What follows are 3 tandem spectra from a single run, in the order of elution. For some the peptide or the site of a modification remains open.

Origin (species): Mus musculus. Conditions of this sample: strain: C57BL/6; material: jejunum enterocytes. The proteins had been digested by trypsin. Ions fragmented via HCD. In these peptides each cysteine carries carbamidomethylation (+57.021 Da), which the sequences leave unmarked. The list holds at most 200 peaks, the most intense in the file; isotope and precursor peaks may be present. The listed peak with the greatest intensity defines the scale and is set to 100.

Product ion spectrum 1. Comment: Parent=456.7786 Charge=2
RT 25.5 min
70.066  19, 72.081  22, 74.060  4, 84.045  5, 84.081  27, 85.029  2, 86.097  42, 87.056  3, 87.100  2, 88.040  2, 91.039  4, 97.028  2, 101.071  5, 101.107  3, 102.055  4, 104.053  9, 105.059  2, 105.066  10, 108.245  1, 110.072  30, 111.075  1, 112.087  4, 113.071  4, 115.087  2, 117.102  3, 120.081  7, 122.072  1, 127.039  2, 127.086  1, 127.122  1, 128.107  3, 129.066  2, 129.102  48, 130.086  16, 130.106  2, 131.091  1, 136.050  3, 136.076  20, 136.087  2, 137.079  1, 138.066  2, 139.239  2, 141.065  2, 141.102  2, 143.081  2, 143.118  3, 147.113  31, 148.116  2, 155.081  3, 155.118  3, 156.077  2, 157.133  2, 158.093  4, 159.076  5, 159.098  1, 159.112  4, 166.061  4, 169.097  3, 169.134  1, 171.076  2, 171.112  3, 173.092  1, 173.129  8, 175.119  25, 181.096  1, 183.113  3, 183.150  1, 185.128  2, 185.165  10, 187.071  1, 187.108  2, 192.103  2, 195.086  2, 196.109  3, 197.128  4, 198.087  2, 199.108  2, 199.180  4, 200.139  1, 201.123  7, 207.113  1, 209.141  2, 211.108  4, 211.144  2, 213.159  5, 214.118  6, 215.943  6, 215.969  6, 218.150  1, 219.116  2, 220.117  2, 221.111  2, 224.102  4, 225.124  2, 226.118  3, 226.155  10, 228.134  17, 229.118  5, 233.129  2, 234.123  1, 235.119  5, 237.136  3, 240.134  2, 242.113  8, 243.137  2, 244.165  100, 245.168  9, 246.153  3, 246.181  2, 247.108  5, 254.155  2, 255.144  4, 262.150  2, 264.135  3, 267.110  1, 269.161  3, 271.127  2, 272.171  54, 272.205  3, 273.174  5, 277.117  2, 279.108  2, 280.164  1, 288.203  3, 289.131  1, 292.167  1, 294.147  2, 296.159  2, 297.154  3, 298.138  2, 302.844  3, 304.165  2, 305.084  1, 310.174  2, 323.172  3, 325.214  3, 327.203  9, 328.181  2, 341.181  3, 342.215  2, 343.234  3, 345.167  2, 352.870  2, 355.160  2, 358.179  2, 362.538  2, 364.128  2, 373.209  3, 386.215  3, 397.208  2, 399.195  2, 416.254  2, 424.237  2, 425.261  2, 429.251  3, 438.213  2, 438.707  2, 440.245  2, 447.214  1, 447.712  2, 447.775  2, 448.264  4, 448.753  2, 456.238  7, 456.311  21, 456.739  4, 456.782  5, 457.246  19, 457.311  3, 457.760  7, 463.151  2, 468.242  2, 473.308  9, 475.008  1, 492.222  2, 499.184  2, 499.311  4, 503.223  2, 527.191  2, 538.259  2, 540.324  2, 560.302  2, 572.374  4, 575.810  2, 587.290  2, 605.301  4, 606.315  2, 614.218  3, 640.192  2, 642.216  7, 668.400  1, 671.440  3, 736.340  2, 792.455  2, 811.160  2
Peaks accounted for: 70.066 is imm(P), 72.081 is imm(V), 74.060 is imm(T), 84.081 is imm(K-17), 87.056 is imm(N), 101.107 is imm(K), 113.071 is a(1), 129.102 is y(1)-18, 130.086 is y(1)-17, 130.106 is y(1)-18 isotope, 131.091 is y(1)-17 isotope, 141.065 is b(1), 147.113 is y(1), 148.116 is y(1) isotope, 214.118 is a(2), 224.102 is b(2)-18, 242.113 is b(2), 323.172 is b(3)-18, 341.181 is b(3), 440.245 is b(4), 447.775 is p-18^2+, 448.264 is p-17^2+, 456.782 is p^2+, 473.308 is y(4), 572.374 is y(5), 671.440 is y(6)
Ranked matches:
- [Delta:H(2)C(2)]-NTVVPTKK (low)
Neutral mass: 911.543 Da

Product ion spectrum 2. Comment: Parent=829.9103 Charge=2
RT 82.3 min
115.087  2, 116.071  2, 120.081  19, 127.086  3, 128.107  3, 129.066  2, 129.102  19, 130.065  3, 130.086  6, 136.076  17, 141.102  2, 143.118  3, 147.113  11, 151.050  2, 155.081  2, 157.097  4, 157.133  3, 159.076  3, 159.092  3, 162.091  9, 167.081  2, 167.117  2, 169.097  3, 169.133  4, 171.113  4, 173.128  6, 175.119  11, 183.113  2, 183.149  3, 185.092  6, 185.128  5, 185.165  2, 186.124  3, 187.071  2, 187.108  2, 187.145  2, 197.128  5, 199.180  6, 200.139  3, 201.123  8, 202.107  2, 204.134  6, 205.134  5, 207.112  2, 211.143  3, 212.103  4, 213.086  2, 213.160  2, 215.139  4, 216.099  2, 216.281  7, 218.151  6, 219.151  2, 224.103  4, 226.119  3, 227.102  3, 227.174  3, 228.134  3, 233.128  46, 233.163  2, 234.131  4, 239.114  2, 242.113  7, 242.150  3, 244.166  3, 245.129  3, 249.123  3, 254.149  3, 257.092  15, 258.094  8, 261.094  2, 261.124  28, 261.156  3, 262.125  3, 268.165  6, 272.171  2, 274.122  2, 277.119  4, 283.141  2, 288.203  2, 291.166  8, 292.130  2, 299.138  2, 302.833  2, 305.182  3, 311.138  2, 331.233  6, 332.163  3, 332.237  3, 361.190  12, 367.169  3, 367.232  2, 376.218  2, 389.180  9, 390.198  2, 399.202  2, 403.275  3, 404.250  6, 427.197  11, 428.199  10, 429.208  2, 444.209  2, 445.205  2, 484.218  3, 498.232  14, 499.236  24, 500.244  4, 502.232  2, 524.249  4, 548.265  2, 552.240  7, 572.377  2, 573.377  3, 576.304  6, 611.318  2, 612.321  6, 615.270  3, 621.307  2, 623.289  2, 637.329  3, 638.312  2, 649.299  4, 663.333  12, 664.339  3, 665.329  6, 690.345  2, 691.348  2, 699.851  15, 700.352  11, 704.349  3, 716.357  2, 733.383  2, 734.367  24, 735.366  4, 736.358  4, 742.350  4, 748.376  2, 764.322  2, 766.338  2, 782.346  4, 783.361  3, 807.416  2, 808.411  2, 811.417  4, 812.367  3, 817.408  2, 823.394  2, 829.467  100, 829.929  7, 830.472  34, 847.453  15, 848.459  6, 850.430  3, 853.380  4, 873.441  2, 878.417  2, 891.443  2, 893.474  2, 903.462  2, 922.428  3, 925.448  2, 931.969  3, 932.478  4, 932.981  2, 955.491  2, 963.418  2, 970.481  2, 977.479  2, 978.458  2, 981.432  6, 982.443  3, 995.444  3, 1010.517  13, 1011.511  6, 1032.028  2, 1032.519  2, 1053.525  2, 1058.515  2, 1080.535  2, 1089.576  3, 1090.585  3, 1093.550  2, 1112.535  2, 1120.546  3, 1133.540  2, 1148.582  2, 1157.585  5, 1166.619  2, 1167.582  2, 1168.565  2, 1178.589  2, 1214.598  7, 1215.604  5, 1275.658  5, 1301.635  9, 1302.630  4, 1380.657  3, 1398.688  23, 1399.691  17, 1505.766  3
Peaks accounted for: 120.081 is imm(F), 129.102 is y(1)-18, 130.086 is y(1)-17, 136.076 is imm(Y), 141.102 is internal AP-28, 147.113 is y(1), 157.097 is internal PS-28, 157.133 is internal IA-28, 159.076 is internal AS, 162.091 is a(1), 167.081 is internal PS-18, 169.097 is internal AP, 173.128 is internal IS-28, 183.113 is internal IS-18, 185.092 is internal PS, 185.128 is internal IA, 186.124 is y(2)-18, 187.108 is y(2)-17, 201.123 is internal IS, 204.134 is y(2), 216.099 is internal ASG, 224.103 is internal PSG-18, 233.128 is a(2), 234.131 is a(2) isotope, 242.113 is internal PSG, 261.124 is b(2), 262.125 is b(2) isotope, 291.166 is y(3), 292.130 is internal SGF, 311.138 is internal FY, 389.180 is internal PSGF, 404.250 is y(4), 427.197 is b(4)-18, 445.205 is b(4), 484.218 is b(5)-18, 502.232 is b(5), 576.304 is y(6), 621.307 is a(6), 649.299 is b(6), 663.333 is y(7), 664.339 is y(7) isotope, 665.329 is internal PSGFYI, 699.851 is y(14)^2+, 700.352 is y(14)^2+ isotope, 716.357 is y(8)-18, 734.367 is y(8), 735.366 is y(8) isotope, 812.367 is b(7), 847.453 is y(9), 848.459 is y(9) isotope, 925.448 is b(8), 1010.517 is y(10), 1157.585 is y(11), 1214.598 is y(12), 1215.604 is y(12) isotope, 1301.635 is y(13), 1302.630 is y(13) isotope, 1398.688 is y(14), 1399.691 is y(14) isotope
Ranked matches:
- [Delta:H(2)C(2)]-YAPSGFYIASGDISGK (high)
PTMs: an acetaldehyde adduct on the N-terminus
Calculated monoisotopic mass: 1657.7988 Da
Share of listed intensity explained: 44%
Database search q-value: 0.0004
Neutral mass: 1657.806 Da
Order not fixed by the main ion series: Y1-A2, G11-D12

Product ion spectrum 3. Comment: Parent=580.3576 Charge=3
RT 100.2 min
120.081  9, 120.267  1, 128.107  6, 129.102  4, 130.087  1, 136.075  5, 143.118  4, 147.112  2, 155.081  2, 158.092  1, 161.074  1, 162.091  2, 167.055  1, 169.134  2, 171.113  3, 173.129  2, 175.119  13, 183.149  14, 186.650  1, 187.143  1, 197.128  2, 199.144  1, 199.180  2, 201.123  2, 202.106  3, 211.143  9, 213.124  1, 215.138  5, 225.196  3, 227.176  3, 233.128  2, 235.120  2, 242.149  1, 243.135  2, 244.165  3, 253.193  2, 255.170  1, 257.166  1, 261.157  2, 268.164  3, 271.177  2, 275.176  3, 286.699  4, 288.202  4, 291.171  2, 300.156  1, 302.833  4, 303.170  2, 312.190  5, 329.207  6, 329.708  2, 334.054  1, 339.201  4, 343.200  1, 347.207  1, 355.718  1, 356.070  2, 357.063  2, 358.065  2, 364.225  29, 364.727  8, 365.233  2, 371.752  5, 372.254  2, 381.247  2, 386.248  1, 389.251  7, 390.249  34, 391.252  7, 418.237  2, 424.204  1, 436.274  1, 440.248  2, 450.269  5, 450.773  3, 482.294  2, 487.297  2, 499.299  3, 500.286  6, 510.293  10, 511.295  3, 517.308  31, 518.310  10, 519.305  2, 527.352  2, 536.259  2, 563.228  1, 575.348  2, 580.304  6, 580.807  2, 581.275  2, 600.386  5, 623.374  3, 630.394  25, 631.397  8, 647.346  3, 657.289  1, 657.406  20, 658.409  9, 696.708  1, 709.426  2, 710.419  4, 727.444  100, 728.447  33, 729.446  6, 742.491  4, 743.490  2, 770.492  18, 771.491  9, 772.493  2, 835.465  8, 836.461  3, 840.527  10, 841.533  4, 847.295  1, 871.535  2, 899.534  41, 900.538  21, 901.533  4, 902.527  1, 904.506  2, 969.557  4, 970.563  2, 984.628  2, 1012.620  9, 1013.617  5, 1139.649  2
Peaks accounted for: 143.118 is internal LG-28, 158.092 is y(1)-17, 171.113 is internal LG, 175.119 is y(1), 183.149 is internal PL-28, 187.143 is internal TL-28, 197.128 is internal TL-18, 211.143 is internal PL, 215.138 is internal TL, 225.196 is a(2), 235.120 is internal HP, 242.149 is internal LQ, 243.135 is internal IE, 253.193 is b(2), 268.164 is internal PLG, 271.177 is y(2)-17, 288.202 is y(2), 300.156 is internal GIE, 329.207 is b(6)^2+, 329.708 is b(6)^2+ isotope, 339.201 is internal PLQ, 343.200 is internal LQT, 364.225 is y(6)^2+, 364.727 is y(6)^2+ isotope, 365.233 is y(6)^2+ 2nd isotope, 381.247 is internal PLGI, 389.251 is y(3), 390.249 is b(3), 391.252 is b(3) isotope, 440.248 is internal PLQT, 450.269 is b(8)^2+, 450.773 is b(8)^2+ isotope, 487.297 is b(4), 499.299 is y(4)-18, 500.286 is y(4)-17, 510.293 is internal PLGIE, 511.295 is internal PLGIE isotope, 517.308 is y(4), 518.310 is y(4) isotope, 600.386 is b(5), 623.374 is internal PLGIEL, 630.394 is y(5), 631.397 is y(5) isotope, 657.406 is b(6), 658.409 is b(6) isotope, 710.419 is y(6)-17, 727.444 is y(6), 728.447 is y(6) isotope, 729.446 is y(6) 2nd isotope, 742.491 is a(7), 743.490 is a(7) isotope, 770.492 is b(7), 771.491 is b(7) isotope, 772.493 is b(7) 2nd isotope, 840.527 is y(7), 841.533 is y(7) isotope, 871.535 is a(8), 899.534 is b(8), 900.538 is b(8) isotope, 984.628 is a(9), 1012.620 is b(9), 1013.617 is b(9) isotope
Ranked matches:
- [Delta:H(2)C(2)]-LLHPLGIELPLQTLR (moderate)
Neutral mass: 1738.051 Da